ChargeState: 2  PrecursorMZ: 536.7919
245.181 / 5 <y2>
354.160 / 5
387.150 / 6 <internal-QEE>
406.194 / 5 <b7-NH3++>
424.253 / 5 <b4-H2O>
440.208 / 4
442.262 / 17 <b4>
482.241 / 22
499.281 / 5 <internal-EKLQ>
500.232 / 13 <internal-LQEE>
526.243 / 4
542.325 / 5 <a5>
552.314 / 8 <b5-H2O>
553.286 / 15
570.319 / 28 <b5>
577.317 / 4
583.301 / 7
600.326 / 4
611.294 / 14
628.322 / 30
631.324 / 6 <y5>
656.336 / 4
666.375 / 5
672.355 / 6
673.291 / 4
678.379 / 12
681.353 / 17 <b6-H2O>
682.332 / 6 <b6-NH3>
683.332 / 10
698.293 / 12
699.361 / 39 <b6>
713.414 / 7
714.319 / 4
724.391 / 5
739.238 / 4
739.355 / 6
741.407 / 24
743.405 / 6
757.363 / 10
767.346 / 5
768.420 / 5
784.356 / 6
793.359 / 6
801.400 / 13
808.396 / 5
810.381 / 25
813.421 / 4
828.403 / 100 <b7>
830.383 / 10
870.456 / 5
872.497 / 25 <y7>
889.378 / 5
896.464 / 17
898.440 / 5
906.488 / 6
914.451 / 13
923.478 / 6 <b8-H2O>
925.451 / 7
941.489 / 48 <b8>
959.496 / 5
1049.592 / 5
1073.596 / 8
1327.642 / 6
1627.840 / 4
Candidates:
1) AEKLQEELL, secure
Chemical formula: C47H81N11O17
Cleavages seen: 6 of 8
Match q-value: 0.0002
From protein: A-kinase anchor protein 9 (AKAP9, Q99996)
Location: 2712-2720
Precursor neutral mass: 1071.569 Da
Order taken from the database: A1-E2, K3-L4

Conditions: Taxonomy: Homo sapiens. Sample details: material: pleural effusion cells; clinical group: epithelioid malignant pleural mesothelioma; extract: HLA class I peptides (W6/32 immunoprecipitation). No protease was added before measurement. Acquisition instrument: Bruker Daltonics timsTOF series.